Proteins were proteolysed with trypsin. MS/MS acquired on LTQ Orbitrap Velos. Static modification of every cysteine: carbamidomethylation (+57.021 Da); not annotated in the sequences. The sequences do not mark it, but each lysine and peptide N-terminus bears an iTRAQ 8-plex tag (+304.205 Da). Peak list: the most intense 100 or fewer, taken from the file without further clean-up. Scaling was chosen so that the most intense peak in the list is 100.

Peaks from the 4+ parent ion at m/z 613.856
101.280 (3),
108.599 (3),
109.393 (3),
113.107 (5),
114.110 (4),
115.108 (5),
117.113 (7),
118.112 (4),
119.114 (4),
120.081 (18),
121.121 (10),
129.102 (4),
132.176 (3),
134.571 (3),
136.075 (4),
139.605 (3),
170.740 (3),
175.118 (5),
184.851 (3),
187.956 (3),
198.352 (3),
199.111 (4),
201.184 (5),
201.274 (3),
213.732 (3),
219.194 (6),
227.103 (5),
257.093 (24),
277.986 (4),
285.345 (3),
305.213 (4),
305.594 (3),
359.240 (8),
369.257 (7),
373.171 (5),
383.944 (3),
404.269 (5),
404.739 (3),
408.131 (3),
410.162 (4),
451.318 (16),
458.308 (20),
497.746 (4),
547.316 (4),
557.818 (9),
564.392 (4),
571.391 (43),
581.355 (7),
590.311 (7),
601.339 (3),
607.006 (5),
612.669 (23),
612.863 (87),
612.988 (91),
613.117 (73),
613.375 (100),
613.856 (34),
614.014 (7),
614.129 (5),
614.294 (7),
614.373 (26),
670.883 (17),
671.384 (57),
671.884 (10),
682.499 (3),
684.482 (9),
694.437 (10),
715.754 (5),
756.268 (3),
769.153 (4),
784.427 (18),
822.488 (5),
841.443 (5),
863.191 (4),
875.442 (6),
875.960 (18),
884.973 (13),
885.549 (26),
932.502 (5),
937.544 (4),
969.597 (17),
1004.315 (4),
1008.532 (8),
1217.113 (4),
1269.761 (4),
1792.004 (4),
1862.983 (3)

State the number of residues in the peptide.
16 amino acid residues.

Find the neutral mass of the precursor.
From (m/z − 1.00728) × 4 we get 2451.395 Da.

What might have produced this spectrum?
KTM(+15.99)EINPQ(+0.98)NSIIVALR
Chance of being right: 95%

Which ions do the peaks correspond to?
mz,ion
113.107,reporter
114.110,reporter
115.108,reporter
117.113,reporter
118.112,reporter
119.114,reporter
121.121,reporter
175.118,y1
227.103,internal-PQ(+0.98)
305.213,tag ion
359.240,y3
369.257,b1^2+
458.308,y4
547.316,y10-H2O^2+
557.818,b4^2+
571.391,y5
613.856,precursor^4+
671.384,b6^2+
671.884,b6^2+ M+1
684.482,y6
784.427,b8^2+
841.443,b9^2+
875.960,b10-H2O^2+
884.973,b10^2+
885.549,y8
932.502,b11-H2O^2+